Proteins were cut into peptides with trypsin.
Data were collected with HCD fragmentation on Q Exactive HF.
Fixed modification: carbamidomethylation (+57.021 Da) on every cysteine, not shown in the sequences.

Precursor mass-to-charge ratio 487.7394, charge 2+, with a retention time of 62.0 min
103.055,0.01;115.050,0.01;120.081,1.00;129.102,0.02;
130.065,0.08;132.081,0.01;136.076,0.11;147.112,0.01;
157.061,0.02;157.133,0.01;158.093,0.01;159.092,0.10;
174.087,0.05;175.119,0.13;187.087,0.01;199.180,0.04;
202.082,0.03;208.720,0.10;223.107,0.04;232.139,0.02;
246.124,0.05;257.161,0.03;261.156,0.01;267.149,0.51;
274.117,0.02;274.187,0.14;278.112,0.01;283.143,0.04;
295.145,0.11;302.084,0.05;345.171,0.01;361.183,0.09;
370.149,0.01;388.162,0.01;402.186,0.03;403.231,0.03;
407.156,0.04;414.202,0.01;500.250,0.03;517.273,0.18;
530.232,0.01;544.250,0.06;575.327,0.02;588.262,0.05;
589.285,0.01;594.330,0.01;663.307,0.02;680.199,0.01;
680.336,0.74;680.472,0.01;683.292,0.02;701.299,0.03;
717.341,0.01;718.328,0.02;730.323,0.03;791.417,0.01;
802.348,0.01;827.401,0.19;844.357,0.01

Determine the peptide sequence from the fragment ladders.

For the precursor at m/z 487.7394 in charge state 2+, the neutral mass is 973.464 Da.

Beginning at water plus a proton (19.018), read the y ions from the C-terminus:
y1 175.119: +156.101 = R
y2 274.187: +99.068 = V
y3 403.231: +129.044 = E
y4 517.273: +114.042 = N
y5 680.336: +163.063 = Y
y6 827.401: +147.065 = F
Delta (MH+ - last y): 147.07 = F

b ions: N-terminus first, starting mass one proton (1.007):
b2 295.145: +294.138 = possibly F + F
b(n) 701.299: +406.154 = a stretch that the mass alone does not identify
What is left from the last b ion to MH+ less water: 255.16 = a gap that fits R + V (order open)

Match = FFYNEVR, mass (calc.) = 973.466 Da.

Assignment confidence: near certain
Peak labels: 120.081 (immonium F); 136.076 (immonium Y); 158.093 (y1-NH3); 175.119 (y1); 257.161 (y2-NH3); 267.149 (a2); 274.187 (y2); 278.112 (YN internal); 295.145 (b2); 403.231 (y3); 407.156 (YNE internal); 414.202 (y6²⁺); 500.250 (y4-NH3); 517.273 (y4); 663.307 (y5-NH3); 680.336 (y5); 683.292 (b5-H2O); 701.299 (b5); 827.401 (y6)